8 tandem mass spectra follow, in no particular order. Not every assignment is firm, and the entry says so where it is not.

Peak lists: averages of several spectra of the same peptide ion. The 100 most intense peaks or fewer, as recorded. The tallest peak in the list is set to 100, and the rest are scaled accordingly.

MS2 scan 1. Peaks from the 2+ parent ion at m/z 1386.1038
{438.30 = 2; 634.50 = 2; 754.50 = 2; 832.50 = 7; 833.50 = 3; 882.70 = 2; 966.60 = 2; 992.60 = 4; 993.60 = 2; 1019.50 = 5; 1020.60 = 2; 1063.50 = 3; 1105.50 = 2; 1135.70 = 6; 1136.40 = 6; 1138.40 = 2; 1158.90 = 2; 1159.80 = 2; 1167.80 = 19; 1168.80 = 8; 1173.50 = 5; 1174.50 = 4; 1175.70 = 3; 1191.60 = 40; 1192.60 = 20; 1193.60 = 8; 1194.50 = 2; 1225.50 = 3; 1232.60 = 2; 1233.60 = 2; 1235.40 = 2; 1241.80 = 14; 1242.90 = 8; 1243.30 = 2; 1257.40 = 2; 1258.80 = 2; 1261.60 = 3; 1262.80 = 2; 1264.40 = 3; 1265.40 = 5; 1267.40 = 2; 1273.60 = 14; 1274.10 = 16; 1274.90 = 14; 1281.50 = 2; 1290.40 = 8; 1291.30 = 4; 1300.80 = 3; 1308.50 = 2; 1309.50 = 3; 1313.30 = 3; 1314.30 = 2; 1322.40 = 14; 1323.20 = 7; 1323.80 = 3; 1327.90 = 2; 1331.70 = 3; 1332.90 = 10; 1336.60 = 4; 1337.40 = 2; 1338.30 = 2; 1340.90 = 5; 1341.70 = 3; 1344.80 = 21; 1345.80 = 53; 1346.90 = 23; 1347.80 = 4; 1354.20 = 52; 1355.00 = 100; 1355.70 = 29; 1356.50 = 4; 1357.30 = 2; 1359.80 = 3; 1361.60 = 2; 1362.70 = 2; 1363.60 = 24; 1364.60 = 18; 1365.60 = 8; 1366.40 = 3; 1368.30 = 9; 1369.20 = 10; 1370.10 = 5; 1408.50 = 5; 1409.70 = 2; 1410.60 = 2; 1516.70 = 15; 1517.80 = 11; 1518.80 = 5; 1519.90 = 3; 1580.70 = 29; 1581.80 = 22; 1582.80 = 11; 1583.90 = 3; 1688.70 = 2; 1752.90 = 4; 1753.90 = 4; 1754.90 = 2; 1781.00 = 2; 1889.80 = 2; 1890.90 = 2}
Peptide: KPPDAGGC[Carbamidomethyl]VHGDGDM[Oxidation]GVLC[Carbamidomethyl]PTGC[Carbamidomethyl]ELR - 99%
Calculated monoisotopic mass: 2770.1931 Da; Stretches of unproven order: P3-D4, A5-H10, G11-D12, G13-D14, G16-V17, P20-R26
Peak labels: 832.50: y(7) | 992.60: y(8) | 1105.50: y(9) | 1261.60: y(11) | 1408.50: y(12) | 1580.70: y(14) | 1752.90: y(16) | 1167.80: y(22)^2+ | 1273.60: y(24)^2+ | 1322.40: y(25)^2+ | 438.30: b(4) | 1019.50: b(10) | 1191.60: b(12) | 1363.60: b(14) | 1173.50: b(12)-H2O | 833.50: y(7) 13C | 993.60: y(8) 13C | 1020.60: b(10) 13C | 1192.60: b(12) 13C | 1364.60: b(14) 13C | 1409.70: y(12) 13C | 1581.80: y(14) 13C | 1753.90: y(16) 13C

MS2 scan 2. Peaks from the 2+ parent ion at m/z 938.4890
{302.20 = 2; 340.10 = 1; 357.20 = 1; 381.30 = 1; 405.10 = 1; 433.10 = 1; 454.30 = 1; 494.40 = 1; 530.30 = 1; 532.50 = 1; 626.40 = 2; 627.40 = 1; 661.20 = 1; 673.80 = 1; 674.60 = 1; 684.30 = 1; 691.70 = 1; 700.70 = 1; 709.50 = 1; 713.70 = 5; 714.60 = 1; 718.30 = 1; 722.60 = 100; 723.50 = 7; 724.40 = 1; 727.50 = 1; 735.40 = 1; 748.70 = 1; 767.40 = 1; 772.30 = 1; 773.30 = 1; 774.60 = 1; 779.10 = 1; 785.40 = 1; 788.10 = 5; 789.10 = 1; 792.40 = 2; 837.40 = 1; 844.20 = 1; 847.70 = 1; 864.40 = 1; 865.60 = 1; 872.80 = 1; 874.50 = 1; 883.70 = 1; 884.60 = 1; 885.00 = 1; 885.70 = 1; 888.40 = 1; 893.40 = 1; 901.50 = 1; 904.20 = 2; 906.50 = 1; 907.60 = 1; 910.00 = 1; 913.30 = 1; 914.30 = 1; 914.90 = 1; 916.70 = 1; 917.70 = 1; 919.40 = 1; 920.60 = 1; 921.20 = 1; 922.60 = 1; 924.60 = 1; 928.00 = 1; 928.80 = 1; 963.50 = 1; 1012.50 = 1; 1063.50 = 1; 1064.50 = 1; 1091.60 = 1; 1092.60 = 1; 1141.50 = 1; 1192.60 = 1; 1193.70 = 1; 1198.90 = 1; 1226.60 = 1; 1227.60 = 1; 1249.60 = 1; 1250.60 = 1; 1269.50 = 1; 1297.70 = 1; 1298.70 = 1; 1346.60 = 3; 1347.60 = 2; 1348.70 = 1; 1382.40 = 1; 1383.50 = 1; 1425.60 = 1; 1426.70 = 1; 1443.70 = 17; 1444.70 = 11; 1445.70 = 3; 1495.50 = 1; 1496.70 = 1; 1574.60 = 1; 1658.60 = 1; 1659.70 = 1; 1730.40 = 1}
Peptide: MGLMPPGTQVEQLLYAK - 90%
Calculated monoisotopic mass: 1874.9634 Da; Stretches of unproven order: M1-L3, P6-K17
Peak labels: 1346.60: y(12) | 1443.70: y(13) | 722.60: y(13)^2+ | 788.10: y(14)^2+ | 1347.60: y(12) 13C | 1444.70: y(13) 13C

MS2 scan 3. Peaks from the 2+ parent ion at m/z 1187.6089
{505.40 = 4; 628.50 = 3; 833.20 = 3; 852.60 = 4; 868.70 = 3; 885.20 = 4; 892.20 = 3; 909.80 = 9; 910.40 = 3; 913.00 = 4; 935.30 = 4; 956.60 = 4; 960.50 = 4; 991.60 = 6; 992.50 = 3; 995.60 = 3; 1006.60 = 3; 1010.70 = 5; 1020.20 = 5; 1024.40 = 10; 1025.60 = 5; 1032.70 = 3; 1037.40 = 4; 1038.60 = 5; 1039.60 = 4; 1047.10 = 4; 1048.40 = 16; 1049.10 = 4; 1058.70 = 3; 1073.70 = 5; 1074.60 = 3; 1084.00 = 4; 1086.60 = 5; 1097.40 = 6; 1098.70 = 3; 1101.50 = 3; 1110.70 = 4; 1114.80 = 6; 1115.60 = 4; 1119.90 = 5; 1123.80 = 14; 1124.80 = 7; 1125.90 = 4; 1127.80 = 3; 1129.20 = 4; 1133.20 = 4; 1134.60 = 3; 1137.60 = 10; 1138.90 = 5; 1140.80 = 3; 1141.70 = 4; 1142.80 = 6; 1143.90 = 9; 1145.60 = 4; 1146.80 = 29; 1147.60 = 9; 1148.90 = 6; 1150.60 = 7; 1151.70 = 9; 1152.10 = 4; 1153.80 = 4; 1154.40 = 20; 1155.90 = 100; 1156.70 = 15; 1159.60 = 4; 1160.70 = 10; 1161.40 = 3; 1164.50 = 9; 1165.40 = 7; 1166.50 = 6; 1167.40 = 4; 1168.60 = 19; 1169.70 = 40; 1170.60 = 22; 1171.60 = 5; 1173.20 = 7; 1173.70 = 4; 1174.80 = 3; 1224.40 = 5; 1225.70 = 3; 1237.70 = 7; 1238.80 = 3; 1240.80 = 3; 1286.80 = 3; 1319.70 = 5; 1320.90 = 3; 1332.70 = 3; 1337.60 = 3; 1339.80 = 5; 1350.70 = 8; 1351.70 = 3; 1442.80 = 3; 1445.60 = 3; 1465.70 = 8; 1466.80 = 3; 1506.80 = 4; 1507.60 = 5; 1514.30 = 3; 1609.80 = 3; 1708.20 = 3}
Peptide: HQILQTM[Oxidation]GVLSLQGSM[Oxidation]LSVGDK - 90%
Calculated monoisotopic mass: 2373.2032 Da; Stretches of unproven order: H1-M7, G8-V9, M16-L17, S18-K22
Peak labels: 505.40: y(5) | 852.60: y(8) | 1037.40: y(10) | 1150.60: y(11) | 1237.70: y(12) | 1350.70: y(13) | 1506.80: y(15) | 1024.40: b(9) | 1137.60: b(10) | 1337.60: b(12) | 1465.70: b(13) | 1609.80: b(15) | 1332.70: y(13)-H2O | 1006.60: b(9)-H2O | 1319.70: b(12)-H2O | 1025.60: b(9) 13C | 1238.80: y(12) 13C | 1351.70: y(13) 13C | 1466.80: b(13) 13C

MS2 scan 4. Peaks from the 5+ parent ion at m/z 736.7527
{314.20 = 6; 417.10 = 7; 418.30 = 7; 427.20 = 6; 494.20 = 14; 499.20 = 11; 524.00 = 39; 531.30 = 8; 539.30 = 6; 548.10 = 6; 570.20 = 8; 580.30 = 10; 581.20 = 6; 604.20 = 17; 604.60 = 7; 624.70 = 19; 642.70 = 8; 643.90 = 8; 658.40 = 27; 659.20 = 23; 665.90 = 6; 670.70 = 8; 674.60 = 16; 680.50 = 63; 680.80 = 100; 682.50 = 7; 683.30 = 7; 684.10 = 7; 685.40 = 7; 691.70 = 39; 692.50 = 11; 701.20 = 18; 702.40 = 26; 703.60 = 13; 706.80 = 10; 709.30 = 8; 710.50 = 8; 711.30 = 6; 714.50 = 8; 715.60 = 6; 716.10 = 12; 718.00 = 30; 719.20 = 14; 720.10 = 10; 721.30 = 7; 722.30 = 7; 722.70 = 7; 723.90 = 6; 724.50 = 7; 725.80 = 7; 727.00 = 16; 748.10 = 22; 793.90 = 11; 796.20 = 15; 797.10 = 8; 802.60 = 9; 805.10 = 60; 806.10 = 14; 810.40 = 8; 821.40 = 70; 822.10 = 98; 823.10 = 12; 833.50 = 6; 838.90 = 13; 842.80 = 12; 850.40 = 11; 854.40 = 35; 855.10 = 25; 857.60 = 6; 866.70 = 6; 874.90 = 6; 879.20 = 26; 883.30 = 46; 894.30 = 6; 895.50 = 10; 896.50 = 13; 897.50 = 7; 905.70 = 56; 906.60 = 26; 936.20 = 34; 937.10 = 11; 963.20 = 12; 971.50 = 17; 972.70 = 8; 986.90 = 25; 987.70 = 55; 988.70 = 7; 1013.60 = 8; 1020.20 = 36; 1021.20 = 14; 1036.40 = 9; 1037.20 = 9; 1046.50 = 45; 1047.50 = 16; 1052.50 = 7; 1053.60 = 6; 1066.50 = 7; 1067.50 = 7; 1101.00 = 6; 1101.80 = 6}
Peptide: KLC[Carbamidomethyl]MAALSHQPQEFPAYVEPTNDEIC[Carbamidomethyl]EAFRK - 90%
Calculated monoisotopic mass: 3678.7269 Da; Stretches of unproven order: K1-A5, A6-E13, P20-D23, E24-I25, C26-K31
Peak labels: 810.40: y(6) | 1052.50: y(8) | 805.10: y(13)^2+ | 854.40: y(14)^2+ | 936.20: y(15)^2+ | 971.50: y(16)^2+ | 1020.20: y(17)^2+ | 680.50: y(17)^3+ | 604.20: b(5) | 748.10: b(13)^2+ | 821.40: b(14)^2+ | 905.70: b(16)^2+ | 986.90: b(17)^2+ | 1036.40: b(18)^2+ | 1101.00: b(19)^2+ | 896.50: b(16)-H2O^2+ | 658.40: b(6)-NH3 or b(17)^3+ | 691.70: b(18)^3+ or y(11)^2+ | 1053.60: y(8) 13C

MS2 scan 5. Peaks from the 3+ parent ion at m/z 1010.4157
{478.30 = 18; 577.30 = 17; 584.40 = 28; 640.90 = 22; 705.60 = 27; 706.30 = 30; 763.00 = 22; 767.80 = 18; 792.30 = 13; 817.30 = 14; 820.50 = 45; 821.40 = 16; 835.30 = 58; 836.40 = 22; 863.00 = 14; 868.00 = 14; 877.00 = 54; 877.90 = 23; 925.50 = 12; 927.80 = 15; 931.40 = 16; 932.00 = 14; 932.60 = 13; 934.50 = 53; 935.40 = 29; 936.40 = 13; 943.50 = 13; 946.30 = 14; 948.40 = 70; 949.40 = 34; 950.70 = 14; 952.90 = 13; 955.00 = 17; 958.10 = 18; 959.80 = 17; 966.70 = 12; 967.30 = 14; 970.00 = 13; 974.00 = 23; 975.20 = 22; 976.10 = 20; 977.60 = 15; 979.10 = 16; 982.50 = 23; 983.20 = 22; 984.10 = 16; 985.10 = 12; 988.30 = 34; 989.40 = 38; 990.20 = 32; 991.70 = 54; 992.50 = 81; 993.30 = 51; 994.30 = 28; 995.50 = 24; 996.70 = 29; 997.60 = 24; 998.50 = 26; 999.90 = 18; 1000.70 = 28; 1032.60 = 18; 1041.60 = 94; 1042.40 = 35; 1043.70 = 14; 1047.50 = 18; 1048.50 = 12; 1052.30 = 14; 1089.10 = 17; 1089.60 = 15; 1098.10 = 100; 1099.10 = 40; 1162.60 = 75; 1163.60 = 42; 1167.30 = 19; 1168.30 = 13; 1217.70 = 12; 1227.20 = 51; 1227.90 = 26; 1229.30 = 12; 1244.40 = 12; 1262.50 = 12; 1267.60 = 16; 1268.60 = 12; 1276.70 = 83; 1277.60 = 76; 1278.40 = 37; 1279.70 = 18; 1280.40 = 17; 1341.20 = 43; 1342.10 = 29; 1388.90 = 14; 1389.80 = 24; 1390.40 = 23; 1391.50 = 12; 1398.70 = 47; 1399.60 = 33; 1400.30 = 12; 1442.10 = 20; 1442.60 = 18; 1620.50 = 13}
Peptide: HDGHDDDM[Oxidation]IDIEDDLDDVIEEVEDSK - 99%
Calculated monoisotopic mass: 3028.2251 Da; Stretches of unproven order: H1-D7, M8-I9, E12-D13
Peak labels: 478.30: y(4) | 577.30: y(5) | 706.30: y(6) | 835.30: y(7) | 948.40: y(8) | 1047.50: y(9) | 932.00: y(16)^2+ | 989.40: y(17)^2+ | 792.30: b(7) | 1052.30: b(9) | 1167.30: b(10) | 584.40: b(10)^2+ | 1280.40: b(11) | 640.90: b(11)^2+ | 763.00: b(13)^2+ | 820.50: b(14)^2+ | 877.00: b(15)^2+ | 934.50: b(16)^2+ | 991.70: b(17)^2+ | 1041.60: b(18)^2+ | 1098.10: b(19)^2+ | 1227.20: b(21)^2+ | 1276.70: b(22)^2+ | 1341.20: b(23)^2+ | 1398.70: b(24)^2+ | 1442.10: b(25)^2+ | 817.30: y(7)-H2O | 1262.50: b(11)-H2O | 868.00: b(15)-H2O^2+ | 925.50: b(16)-H2O^2+ | 1089.10: b(19)-H2O^2+ | 1162.60: y(10) or b(20)^2+ | 836.40: y(7) 13C | 949.40: y(8) 13C | 1048.50: y(9) 13C | 1168.30: b(10) 13C

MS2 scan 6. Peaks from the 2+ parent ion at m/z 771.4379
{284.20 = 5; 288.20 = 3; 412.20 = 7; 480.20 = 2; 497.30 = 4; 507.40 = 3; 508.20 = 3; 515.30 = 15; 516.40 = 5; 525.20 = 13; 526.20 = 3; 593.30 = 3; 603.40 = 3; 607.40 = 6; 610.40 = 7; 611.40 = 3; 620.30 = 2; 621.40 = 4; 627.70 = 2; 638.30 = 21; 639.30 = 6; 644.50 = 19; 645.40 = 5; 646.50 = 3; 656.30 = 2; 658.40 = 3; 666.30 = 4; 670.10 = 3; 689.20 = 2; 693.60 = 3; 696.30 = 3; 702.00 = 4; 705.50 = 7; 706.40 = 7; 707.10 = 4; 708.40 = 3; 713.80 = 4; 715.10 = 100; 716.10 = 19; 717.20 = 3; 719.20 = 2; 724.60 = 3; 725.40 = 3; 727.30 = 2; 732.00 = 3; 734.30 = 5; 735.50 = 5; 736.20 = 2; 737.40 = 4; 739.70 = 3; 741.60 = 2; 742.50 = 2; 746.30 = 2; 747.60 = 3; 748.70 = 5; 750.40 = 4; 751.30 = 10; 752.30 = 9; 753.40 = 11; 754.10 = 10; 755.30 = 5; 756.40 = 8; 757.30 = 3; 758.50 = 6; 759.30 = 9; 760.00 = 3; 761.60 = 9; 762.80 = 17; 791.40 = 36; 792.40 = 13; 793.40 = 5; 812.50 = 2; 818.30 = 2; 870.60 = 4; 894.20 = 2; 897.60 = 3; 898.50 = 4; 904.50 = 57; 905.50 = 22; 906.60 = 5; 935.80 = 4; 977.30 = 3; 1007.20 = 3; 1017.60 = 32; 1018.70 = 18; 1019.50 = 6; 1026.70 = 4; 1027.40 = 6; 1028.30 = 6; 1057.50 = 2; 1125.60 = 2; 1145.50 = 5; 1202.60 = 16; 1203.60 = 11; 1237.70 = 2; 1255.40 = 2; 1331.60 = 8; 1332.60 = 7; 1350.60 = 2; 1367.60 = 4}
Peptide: IPEGQILFENLLR - 99%
Calculated monoisotopic mass: 1540.8613 Da; Stretches of unproven order: G4-Q5, N10-L11, L12-R13
Peak labels: 288.20: y(2) | 515.30: y(4) | 644.50: y(5) | 791.40: y(6) | 904.50: y(7) | 1017.60: y(8) | 1202.60: y(10) | 1331.60: y(11) | 715.10: y(12)^2+ | 525.20: b(5) | 638.30: b(6) | 751.30: b(7) | 898.50: b(8) | 508.20: b(5)-NH3 | 620.30: b(6)-H2O | 734.30: b(7)-NH3 | 1237.70: b(11)-NH3 | 1350.60: b(12)-NH3 | 516.40: y(4) 13C | 526.20: b(5) 13C | 639.30: b(6) 13C | 645.40: y(5) 13C | 792.40: y(6) 13C | 905.50: y(7) 13C | 1018.70: y(8) 13C | 1203.60: y(10) 13C | 1332.60: y(11) 13C

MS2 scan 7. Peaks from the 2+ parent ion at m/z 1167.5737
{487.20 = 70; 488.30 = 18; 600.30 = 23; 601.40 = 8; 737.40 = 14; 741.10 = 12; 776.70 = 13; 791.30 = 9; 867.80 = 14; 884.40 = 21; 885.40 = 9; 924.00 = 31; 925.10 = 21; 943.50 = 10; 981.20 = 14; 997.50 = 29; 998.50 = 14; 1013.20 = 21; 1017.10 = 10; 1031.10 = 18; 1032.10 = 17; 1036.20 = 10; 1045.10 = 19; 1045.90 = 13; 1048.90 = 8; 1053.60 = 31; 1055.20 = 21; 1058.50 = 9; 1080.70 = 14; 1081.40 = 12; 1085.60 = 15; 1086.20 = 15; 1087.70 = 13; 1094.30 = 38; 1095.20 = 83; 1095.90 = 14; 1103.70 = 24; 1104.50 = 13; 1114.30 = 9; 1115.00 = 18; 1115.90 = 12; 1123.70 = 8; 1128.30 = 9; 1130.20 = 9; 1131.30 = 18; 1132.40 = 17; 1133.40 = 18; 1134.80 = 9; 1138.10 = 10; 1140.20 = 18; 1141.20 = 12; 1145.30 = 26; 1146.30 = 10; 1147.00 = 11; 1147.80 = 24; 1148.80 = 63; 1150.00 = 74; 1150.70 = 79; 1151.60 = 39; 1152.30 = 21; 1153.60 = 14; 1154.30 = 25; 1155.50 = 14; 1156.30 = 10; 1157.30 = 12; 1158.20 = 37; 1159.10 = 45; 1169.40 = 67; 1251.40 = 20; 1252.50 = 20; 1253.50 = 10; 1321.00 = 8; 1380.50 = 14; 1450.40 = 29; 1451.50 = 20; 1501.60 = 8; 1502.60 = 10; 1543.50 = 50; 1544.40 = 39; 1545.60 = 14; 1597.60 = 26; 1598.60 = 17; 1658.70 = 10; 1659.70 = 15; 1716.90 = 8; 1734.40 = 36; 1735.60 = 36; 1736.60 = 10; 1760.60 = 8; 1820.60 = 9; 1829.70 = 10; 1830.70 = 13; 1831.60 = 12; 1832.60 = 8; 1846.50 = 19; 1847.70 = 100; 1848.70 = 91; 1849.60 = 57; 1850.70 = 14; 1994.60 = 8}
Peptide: NILFSTDYETHEFHLPSGVK - 99%
Calculated monoisotopic mass: 2333.1328 Da; Stretches of unproven order: N1-L3, S5-T6, P16-V19
Peak labels: 487.20: y(5) | 600.30: y(6) | 737.40: y(7) | 884.40: y(8) | 1013.20: y(9) | 1150.70: y(10) | 1251.40: y(11) | 1380.50: y(12) | 1543.50: y(13) | 1658.70: y(14) | 924.00: y(16)^2+ | 997.50: y(17)^2+ | 791.30: b(7) | 1450.40: b(12) | 1597.60: b(13) | 1734.40: b(14) | 1847.70: b(15) | 1094.30: b(19)^2+ | 1133.40: y(10)-NH3 | 1830.70: b(15)-NH3 | 1829.70: b(15)-H2O or y(16)-NH3 | 1158.20: precursor-H2O^2+ | 601.40: y(6) 13C | 885.40: y(8) 13C | 1151.60: y(10) 13C | 1252.50: y(11) 13C | 1451.50: b(12) 13C | 1544.40: y(13) 13C | 1598.60: b(13) 13C | 1735.60: b(14) 13C | 1831.60: b(15)-NH3 13C | 1848.70: b(15) 13C

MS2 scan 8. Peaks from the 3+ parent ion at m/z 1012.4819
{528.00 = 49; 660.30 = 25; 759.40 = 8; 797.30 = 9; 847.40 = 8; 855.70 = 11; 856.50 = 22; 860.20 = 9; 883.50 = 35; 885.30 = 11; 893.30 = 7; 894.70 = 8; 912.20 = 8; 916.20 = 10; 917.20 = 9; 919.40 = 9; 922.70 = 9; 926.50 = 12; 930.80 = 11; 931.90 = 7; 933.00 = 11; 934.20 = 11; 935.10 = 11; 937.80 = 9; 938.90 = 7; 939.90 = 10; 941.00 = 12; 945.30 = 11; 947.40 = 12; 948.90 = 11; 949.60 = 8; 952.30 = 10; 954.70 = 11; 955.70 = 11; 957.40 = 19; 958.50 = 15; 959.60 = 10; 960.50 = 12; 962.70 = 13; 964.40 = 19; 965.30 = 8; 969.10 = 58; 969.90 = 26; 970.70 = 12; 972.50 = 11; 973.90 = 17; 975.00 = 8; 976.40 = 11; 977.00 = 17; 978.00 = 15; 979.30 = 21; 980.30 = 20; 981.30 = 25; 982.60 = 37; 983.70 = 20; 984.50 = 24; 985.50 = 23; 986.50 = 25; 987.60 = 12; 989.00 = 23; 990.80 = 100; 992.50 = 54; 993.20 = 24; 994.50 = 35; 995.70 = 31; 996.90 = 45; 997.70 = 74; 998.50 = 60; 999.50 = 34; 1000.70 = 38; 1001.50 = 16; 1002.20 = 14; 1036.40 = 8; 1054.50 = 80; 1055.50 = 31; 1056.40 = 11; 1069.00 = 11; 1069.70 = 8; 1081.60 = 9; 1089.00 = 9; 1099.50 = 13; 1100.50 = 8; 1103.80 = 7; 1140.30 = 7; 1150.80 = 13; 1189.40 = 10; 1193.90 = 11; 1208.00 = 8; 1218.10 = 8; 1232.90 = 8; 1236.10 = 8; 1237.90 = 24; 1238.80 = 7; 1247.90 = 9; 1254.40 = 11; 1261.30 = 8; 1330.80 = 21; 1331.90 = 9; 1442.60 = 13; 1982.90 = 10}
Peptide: MPM[Oxidation]WSSYTVPKPGDTSSLPPTVPDC[Carbamidomethyl]LR - 55% / M[Oxidation]PMWSSYTVPKPGDTSSLPPTVPDC[Carbamidomethyl]LR - 45%
Peak labels (first sequence): 660.30: y(5) | 759.40: y(6) | 957.40: y(8) | 1054.50: y(9) | 528.00: y(9)^2+ | 1442.60: y(13) | 856.50: y(16)^2+ | 1069.00: y(20)^2+ | 1150.80: y(21)^2+ | 1237.90: y(23)^2+ | 1330.80: y(24)^2+ | 1099.50: b(9) | 797.30: b(14)^2+ | 935.10: b(17)^2+ | 1089.00: b(20)^2+ | 1036.40: y(9)-H2O | 847.40: y(16)-H2O^2+ | 982.60: b(18)-H2O^2+ | 969.10: y(18)^2+ or y(26)^3+ | 958.50: y(8) 13C | 1055.50: y(9) 13C | 1100.50: b(9) 13C

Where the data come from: The sample originates from Rattus norvegicus. Fragmentation technique: CID. Fragment tolerance: 0.5 m/z.